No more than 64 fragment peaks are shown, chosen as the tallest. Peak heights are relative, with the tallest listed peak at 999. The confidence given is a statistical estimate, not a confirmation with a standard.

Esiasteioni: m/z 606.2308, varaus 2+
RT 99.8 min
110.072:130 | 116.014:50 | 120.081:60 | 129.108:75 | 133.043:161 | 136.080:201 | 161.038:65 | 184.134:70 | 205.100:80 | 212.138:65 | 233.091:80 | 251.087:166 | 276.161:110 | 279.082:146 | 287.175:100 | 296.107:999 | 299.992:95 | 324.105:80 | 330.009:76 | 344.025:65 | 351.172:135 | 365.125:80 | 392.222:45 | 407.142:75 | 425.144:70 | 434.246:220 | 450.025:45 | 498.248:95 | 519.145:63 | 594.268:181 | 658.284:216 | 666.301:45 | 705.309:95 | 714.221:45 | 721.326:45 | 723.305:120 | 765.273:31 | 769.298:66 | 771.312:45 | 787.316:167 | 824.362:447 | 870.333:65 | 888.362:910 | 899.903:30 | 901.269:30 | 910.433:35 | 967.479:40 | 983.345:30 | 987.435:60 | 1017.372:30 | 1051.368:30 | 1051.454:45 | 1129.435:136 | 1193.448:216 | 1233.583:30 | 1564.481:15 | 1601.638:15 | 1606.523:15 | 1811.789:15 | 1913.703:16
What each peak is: 351.172 y3 +GM(+15.99)K, 498.248 y4 +F, 658.284 y5 +C(+57.02), 787.316 y6 +E, 888.362 y7 +T, 324.105 b2 +C(+57.02)Y, 425.144 b3 +T, 714.221 b5 +EC(+57.02), 287.175 y3-64, 434.246 y4-64, 769.298 y6-18, 824.362 y7-64, 870.333 y7-18, 987.435 y8-64, 407.142 b3-18, 133.043 a1, 296.107 a2, 205.100 internal-FG, 120.081 Imm-F
Potential peptides:
  C(+57.02)YTEC(+57.02)FGM(+15.99)K (0.99)
Molecular formula: C50H74N12O17S3
Mass error: +1.1 ppm
Cleavages seen: 5 of 8
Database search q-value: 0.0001
Precursor neutral mass: 1210.447 Da

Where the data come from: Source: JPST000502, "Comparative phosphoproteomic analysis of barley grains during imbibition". The study asks how after-ripening, which reduces grain dormancy, changes phosphosignaling in barley embryos during water imbibition. Freshly harvested and after-ripened half-grains were imbibed for 0, 1, 3 and 10 h, and the phosphoproteomes of the dissected embryos were compared. Experimental condition: organism: Hordeum vulgare; strain: Golden Promise; material: embryo; extract: phosphopeptide enrichment (HAMMOC, titania). Proteins were subjected to digestion with trypsin. The experiment used TripleTOF 5600 as its mass spectrometer.